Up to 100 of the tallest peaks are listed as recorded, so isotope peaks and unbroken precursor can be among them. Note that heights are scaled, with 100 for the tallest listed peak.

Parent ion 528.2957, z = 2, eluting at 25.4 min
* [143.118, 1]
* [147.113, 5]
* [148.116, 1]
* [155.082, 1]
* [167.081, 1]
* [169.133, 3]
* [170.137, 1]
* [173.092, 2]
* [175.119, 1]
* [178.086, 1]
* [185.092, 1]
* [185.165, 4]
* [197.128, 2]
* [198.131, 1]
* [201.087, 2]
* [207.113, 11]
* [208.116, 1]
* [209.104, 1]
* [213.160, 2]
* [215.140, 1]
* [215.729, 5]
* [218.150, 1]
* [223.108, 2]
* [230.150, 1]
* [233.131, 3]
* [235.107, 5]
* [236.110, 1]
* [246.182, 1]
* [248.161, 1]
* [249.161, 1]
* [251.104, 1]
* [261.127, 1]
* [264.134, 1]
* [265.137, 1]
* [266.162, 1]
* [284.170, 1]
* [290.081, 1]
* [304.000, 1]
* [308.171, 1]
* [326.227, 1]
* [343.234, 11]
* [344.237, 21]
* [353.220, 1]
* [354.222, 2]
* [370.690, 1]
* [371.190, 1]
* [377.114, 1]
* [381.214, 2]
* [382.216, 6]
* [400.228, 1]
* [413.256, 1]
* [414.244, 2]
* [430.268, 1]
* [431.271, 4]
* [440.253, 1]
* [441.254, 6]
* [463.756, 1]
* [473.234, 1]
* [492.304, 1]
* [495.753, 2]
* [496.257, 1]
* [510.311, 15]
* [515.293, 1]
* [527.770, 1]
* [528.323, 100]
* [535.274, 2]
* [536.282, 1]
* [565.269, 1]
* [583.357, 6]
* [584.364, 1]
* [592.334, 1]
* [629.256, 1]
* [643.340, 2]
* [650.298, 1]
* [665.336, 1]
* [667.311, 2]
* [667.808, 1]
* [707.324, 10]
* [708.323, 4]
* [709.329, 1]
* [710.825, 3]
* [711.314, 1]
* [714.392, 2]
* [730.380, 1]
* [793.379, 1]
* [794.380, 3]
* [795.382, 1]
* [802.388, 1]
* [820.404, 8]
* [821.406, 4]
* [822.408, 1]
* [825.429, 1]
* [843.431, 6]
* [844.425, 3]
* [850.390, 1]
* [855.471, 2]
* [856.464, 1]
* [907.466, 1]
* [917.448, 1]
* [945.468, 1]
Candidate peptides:
1. LVEAQTPAAR, probability 0.90
PTMs: none
Theoretical neutral mass: 1054.5771 Da
Intensity explained: 5%
Bond coverage: 5 of 9
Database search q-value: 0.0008
Protein: Ribosomal oxygenase 1 (RIOX1, A5PK74)
Organism: Bos taurus
Order taken from the database: L1-V2, A4-Q5, P7-A9
Fragment ions:
175.119 y1
414.244 y4
515.293 y5
714.392 y7
843.431 y8
213.160 b2
185.165 a2

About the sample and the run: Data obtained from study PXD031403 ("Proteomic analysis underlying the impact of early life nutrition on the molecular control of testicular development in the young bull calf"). Organism of origin: Bos taurus. The sample: material: testes parenchyma. Enzyme used for proteolysis: trypsin. Acquisition: HCD on Q Exactive.